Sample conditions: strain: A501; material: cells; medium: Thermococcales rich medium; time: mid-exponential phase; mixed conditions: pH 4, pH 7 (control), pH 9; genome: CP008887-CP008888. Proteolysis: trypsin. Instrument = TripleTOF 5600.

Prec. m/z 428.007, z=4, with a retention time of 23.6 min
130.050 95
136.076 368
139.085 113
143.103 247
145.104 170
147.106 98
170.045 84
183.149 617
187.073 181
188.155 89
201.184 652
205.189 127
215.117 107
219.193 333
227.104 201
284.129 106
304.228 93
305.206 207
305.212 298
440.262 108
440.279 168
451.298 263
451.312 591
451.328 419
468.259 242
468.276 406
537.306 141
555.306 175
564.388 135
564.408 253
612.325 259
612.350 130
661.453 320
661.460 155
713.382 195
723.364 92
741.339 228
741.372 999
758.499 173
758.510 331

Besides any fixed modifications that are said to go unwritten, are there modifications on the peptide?
Yes. To report: an iTRAQ 8-plex tag on the N-terminus and an iTRAQ 8-plex tag on K10.

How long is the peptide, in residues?
Length: 10 residues.

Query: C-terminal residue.
Lysine, symbol K.

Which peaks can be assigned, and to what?
  451.312 y1 +K(+304.21)
  564.408 y2 +I
  661.453 y3 +P
  758.510 y4 +P
  468.276 b1 +(+304.21)-Y
  555.306 b2 +S
  612.325 b3 +G
  741.372 b4 +E
  537.306 b2-18
  723.364 b4-18
  440.279 a1
  713.382 a4
  187.073 internal-GE
  227.104 internal-EP
  136.076 imm Y
  305.212 cleaved tag

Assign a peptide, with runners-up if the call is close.
(+304.21)-YSGEPIPPIK(+304.21)
Probability correct: 99%